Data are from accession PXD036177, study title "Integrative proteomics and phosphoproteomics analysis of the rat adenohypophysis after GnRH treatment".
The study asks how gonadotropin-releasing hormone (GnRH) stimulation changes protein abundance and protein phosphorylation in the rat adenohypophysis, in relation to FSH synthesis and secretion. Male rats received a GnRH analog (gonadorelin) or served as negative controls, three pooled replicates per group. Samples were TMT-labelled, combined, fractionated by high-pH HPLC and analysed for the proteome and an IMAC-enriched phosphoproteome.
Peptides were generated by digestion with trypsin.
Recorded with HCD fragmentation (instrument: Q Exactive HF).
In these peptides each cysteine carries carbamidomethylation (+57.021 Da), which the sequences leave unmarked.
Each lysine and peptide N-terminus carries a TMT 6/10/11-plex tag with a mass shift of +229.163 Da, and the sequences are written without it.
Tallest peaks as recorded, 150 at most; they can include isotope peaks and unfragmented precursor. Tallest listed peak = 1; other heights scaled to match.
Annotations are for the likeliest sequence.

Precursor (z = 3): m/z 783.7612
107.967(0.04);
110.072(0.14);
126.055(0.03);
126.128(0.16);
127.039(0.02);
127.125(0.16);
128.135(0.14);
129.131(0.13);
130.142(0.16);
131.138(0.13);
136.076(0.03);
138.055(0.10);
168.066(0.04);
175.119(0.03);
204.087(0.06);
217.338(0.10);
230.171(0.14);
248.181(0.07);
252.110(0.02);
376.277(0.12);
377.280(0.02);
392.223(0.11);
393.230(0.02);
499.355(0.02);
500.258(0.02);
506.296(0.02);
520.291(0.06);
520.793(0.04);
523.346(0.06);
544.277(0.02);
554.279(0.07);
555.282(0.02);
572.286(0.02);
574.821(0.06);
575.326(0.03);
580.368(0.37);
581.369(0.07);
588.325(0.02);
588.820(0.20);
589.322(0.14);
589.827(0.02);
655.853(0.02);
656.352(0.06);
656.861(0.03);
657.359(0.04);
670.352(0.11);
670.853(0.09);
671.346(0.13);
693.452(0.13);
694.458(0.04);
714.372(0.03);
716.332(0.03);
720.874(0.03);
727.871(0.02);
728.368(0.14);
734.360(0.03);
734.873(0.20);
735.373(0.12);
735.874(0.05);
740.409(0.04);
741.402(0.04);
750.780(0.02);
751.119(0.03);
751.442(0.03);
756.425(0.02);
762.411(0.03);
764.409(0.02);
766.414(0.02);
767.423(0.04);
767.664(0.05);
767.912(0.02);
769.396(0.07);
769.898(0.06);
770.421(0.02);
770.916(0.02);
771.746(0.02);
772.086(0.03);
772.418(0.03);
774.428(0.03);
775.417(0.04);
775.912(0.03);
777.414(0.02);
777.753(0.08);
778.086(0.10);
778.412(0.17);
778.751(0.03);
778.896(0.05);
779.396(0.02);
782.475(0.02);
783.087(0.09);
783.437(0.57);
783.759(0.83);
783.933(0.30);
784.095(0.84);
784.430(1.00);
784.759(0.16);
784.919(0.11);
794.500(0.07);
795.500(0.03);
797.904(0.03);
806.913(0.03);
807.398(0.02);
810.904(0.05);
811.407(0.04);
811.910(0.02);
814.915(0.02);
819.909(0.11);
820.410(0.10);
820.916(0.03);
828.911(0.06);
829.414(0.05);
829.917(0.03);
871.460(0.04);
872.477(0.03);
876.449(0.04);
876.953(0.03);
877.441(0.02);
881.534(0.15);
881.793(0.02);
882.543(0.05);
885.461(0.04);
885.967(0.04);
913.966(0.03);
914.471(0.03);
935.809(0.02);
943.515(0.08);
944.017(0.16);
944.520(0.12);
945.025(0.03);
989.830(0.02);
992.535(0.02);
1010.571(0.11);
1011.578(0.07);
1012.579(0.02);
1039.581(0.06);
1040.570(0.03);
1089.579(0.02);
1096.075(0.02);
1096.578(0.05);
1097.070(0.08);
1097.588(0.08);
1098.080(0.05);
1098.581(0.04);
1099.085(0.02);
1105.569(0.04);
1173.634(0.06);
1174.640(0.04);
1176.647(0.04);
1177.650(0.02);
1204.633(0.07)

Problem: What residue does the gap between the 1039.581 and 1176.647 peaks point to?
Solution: The match is histidine (H): gap 137.066, residue mass 137.059.

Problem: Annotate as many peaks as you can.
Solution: y1+ +K (376.28), y2+ +F (523.35), y3+ +G (580.37), y4+ +I (693.45), y5+ +T (794.50), y6+ +S (881.53), y7+ +E (1010.57), y8+ +Y (1173.63), y9++ +H (655.85), y13++ (877.44), b2+ +IR (499.36), b7+ (1039.58), b7++ (520.29), b8+ +H (1176.65), b8++ (588.82), b9++ +Y (670.35), b10++ +E (734.87), b12++ +ST (828.91), b13++ +I (885.46), b14++ +G (913.97), b11-H2O++ (769.40), b12-H2O++ (819.91), b13-H2O++ (876.45), a7+ (1011.58), prec-H2O+++ (777.75), prec+++ (783.76), imm(H) (110.07), imm(Y) (136.08), intact tag (230.17), tag reporter (126.13), tag reporter (127.13), tag reporter (128.14), tag reporter (129.13), tag reporter (130.14), tag reporter (131.14), y1+ isotope (377.28), b7++ isotope (520.79), y3+ isotope (581.37), b8++ isotope (589.32), b8++ 2nd isotope (589.83), b9++ isotope (670.85), y4+ isotope (694.46), b10++ isotope (735.37), b10++ 2nd isotope (735.87), b11-H2O++ isotope (769.90), prec-H2O+++ isotope (778.09), prec+++ isotope (784.10), prec+++ 2nd isotope (784.43), prec+++ 3rd isotope (784.76), y5+ isotope (795.50), b12-H2O++ isotope (820.41), b12-H2O++ 2nd isotope (820.92), b12++ isotope (829.41), b12++ 2nd isotope (829.92), b13-H2O++ isotope (876.95), y6+ isotope (882.54), b13++ isotope (885.97), b14++ isotope (914.47), a7+ isotope (1012.58), y8+ isotope (1174.64), b8+ isotope (1177.65)

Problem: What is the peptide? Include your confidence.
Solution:
1. IRPGEQEHYESTIGFK (prob. 99%)

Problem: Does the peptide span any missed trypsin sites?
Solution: There are none.

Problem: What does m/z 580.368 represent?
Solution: m/z 580.368, ion y3+, the last 3 residues (GFK), charge 1+.

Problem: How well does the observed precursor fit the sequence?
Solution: Compared with the calculated m/z (783.7583), the error amounts to +3.7 ppm.